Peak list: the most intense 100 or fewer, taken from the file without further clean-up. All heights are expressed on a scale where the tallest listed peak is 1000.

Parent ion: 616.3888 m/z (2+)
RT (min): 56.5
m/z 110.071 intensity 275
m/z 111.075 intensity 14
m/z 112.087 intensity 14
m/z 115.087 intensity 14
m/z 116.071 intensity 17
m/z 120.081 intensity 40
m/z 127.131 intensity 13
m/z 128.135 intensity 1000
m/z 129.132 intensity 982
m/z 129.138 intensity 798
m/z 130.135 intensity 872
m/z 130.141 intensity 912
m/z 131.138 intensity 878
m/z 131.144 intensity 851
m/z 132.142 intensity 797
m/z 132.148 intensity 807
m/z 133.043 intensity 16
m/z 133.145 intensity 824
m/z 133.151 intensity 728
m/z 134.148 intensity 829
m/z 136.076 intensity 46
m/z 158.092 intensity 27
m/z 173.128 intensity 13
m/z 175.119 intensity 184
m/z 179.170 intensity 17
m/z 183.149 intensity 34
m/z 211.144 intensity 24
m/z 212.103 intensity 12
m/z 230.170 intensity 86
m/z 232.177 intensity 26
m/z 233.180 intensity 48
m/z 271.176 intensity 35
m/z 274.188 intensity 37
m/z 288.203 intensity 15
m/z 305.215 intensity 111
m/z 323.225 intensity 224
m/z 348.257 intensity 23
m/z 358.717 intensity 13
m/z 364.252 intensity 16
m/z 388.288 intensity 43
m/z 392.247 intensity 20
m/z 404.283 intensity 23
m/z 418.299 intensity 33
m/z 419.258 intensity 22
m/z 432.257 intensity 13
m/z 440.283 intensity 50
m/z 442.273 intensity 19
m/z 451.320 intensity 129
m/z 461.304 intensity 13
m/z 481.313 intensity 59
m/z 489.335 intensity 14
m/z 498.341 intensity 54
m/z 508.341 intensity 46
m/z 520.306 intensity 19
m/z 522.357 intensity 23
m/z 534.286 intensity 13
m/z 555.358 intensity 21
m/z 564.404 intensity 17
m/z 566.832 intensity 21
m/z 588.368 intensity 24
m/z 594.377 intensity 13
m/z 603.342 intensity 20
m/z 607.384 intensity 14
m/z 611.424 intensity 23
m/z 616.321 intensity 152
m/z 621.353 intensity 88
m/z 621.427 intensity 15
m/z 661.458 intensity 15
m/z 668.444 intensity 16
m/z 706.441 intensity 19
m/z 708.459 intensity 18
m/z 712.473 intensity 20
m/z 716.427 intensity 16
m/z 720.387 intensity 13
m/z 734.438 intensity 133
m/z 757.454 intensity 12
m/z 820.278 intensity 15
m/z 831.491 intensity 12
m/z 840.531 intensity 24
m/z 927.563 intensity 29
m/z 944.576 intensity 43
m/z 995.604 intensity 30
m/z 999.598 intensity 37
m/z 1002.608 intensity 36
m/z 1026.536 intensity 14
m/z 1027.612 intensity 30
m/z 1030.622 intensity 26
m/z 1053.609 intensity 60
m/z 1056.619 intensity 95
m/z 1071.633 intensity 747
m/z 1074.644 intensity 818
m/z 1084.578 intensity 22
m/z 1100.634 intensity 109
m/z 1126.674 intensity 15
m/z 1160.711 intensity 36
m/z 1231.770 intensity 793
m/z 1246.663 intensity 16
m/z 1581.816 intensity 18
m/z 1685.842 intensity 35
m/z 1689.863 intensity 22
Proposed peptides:
* (tmtpro)-SQTLPIIR, 90%
Chemical formula: C49[13C]7H99N13[15N]2O15; Calculated mass: 1230.7621 Da; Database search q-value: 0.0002; Residues whose order the peaks leave open: none
Annotated peaks: 175.119 is y1 | 288.203 is y2 | 498.341 is y4 | 611.424 is y5 | 712.473 is y6 | 840.531 is y7 | 392.247 is b1 | 520.306 is b2 | 621.353 is b3 | 734.438 is b4 | 831.491 is b5 | 944.576 is b6 | 158.092 is y1-NH3 | 271.176 is y2-NH3 | 481.313 is y4-NH3 | 603.342 is b3-H2O | 716.427 is b4-H2O | 364.252 is a1 | 706.441 is a4 | 607.384 is precursor-H2O^2 | 1231.770 is precursor | 112.087 is Imm-R-NH3 | 305.215 is intact tag | 127.131 is reporter | 128.135 is reporter | 129.132 is reporter | 129.138 is reporter | 130.135 is reporter | 130.141 is reporter | 131.138 is reporter | 131.144 is reporter | 132.142 is reporter | 132.148 is reporter | 133.145 is reporter | 133.151 is reporter | 134.148 is reporter

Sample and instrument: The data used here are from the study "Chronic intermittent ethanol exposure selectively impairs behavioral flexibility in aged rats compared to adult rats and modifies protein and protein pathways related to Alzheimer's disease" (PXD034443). Biological source: Rattus norvegicus. Conditions of this sample: material: hippocampus; time: aged (70 weeks old at start); tmt mix: ethanol gavage and water gavage rats; fraction: 8. Enzymatic digestion was performed using trypsin. The peptides were measured on Q Exactive HF.